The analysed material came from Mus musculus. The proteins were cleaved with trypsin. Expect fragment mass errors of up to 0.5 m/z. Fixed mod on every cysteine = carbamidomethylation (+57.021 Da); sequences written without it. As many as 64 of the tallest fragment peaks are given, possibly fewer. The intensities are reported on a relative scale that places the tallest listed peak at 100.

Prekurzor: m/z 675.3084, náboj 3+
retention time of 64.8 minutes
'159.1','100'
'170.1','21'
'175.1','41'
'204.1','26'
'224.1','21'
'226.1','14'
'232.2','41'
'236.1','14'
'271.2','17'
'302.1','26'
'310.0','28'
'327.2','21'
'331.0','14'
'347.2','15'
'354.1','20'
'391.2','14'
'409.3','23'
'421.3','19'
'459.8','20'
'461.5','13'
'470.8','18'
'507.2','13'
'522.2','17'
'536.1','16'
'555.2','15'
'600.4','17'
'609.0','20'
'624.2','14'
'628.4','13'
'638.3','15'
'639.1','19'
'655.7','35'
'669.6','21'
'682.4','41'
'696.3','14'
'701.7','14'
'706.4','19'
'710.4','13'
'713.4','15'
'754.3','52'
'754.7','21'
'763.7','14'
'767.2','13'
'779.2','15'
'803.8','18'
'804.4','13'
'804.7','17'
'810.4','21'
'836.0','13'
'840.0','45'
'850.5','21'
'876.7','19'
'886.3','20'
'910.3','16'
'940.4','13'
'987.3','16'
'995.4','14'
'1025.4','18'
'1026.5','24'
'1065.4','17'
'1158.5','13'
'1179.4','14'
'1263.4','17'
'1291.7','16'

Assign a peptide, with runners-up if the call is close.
{"WCAVSEHENTKCISFR": "99%"}

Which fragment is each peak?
{"159.1": "immonium W", "754.3": "y12 2+", "175.1": "y1", "682.4": "y5", "409.3": "y3", "810.4": "y6", "669.6": "p-H2O 3+", "1025.4": "y8", "803.8": "y13 2+", "522.2": "y4", "1291.7": "y10", "347.2": "b2", "391.2": "y3-H2O"}

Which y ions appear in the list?
y1, y3, y4, y5, y6, y8, y10, y12 and y13.